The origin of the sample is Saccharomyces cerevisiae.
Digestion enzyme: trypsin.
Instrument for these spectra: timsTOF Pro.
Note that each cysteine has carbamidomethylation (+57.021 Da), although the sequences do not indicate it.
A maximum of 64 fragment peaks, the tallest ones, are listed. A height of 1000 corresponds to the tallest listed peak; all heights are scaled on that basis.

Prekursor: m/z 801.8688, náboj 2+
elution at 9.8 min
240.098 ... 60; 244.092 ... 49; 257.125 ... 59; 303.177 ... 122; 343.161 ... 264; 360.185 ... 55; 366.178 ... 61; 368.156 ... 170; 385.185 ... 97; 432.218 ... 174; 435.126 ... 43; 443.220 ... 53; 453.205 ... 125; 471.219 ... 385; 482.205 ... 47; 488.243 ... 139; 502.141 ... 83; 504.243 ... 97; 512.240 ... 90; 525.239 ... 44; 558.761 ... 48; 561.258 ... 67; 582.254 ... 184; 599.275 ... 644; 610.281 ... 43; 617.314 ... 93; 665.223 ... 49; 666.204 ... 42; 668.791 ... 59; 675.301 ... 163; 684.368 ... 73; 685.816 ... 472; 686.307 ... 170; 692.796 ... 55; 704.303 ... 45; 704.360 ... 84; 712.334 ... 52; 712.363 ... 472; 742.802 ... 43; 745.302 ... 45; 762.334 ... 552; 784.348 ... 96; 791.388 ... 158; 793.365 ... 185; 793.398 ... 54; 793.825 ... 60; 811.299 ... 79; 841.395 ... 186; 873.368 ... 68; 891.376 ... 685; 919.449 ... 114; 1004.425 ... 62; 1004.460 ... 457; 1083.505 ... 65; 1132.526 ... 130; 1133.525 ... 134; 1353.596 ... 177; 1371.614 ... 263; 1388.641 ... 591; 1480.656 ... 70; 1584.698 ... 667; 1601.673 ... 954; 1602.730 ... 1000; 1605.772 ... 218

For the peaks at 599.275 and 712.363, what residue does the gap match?
The gap amounts to 113.088; the matching residue is leucine or isoleucine (L/I) at residue mass 113.084.

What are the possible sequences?
DVQQQIESNEEQR
Posterior probability: 0.99

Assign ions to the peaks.
mz,ion
303.177,y2
432.218,y3
561.258,y4
675.301,y5
762.334,y6
891.376,y7
1004.460,y8
1132.526,y9
1388.641,y11
343.161,b3
471.219,b4
599.275,b5
712.363,b6
841.395,b7
745.302,y6-NH3
873.368,y7-H2O
1371.614,y11-NH3
685.816,y11-H2O++
686.307,y11-NH3++
453.205,b4-H2O
582.254,b5-NH3
443.220,a4
684.368,a6
793.365,p-NH3++
1602.730,p
244.092,int. NE
257.125,int. QQ
1133.525,y9 isotope

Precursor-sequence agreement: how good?
Calculated m/z 801.8713 implies an error of -3.2 ppm.